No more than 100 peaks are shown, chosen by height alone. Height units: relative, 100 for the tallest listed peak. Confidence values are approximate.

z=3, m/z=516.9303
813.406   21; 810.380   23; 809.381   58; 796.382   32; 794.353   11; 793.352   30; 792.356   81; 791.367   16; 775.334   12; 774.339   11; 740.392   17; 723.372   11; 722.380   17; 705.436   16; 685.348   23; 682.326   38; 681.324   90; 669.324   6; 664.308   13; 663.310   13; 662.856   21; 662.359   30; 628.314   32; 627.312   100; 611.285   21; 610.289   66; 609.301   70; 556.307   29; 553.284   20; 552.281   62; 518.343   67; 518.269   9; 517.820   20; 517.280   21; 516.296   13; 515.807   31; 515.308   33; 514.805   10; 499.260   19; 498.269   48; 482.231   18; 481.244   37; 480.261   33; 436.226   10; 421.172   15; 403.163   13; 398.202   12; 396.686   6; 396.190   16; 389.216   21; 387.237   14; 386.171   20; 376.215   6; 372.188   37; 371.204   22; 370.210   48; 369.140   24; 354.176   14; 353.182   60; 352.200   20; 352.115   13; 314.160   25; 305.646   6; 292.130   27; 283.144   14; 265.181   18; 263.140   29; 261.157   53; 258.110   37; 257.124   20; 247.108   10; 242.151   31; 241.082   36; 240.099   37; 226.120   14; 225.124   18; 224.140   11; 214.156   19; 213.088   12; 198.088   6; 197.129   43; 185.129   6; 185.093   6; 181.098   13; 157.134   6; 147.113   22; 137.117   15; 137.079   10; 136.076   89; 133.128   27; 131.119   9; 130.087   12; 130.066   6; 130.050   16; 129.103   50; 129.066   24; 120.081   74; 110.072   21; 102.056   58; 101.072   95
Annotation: 147.113 y1 +K, 261.157 y2 +N, 389.216 y3 +Q, 552.281 y4 +Y, 681.324 y5 +E, 809.381 y6 +Q, 242.151 b2 +QL, 370.210 b3 +Q, 498.269 b4 +Q, 627.312 b5 +E, 740.392 b6 +L, 129.103 y1-H2O, 130.087 y1-NH3, 371.204 y3-H2O, 372.188 y3-NH3, 663.310 y5-H2O, 791.367 y6-H2O, 792.356 y6-NH3, 396.190 y6-H2O++, 224.140 b2-H2O, 225.124 b2-NH3, 352.200 b3-H2O, 353.182 b3-NH3, 480.261 b4-H2O, 481.244 b4-NH3, 609.301 b5-H2O, 610.289 b5-NH3, 722.380 b6-H2O, 723.372 b6-NH3, 101.072 a1, 214.156 a2, 240.099 QE-H2O internal, 257.124 QQ internal, 258.110 QE internal, 292.130 YQ internal, 386.171 QQE internal, 403.163 QEY-H2O internal, 421.172 QEY internal, 102.056 imm(E), 136.076 imm(Y), 137.079 imm(Y) isotope, 553.284 y4 isotope, 628.314 b5 isotope, 682.326 y5 isotope, 810.380 y6 isotope
Peptide matches: {"QLQQELQEYQNK": 0.99}
Modified residues: none | Chemical formula: C66H105N19O24 | Calculated mass: 1547.7580 Da | Error: +7.1 ppm | Bonds covered: 10 of 11 | Protein: Intersectin-2 (ITSN2, Q9NZM3) | Position in protein: 539-550 | Organism: Homo sapiens | Precursor neutral mass: 1547.769 Da | Order not fixed by the main ion series: Q1-L2

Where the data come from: Species: Homo sapiens. Conditions of this sample: extract: whole proteome; method: triplex SILAC (light/medium/heavy), basic reversed-phase fractionation, Q Exactive; silac mix: light DMSO, medium lenalidomide 1 uM, heavy lenalidomide 10 uM; fraction: 14. The digest was prepared with trypsin. Fragmentation used: HCD.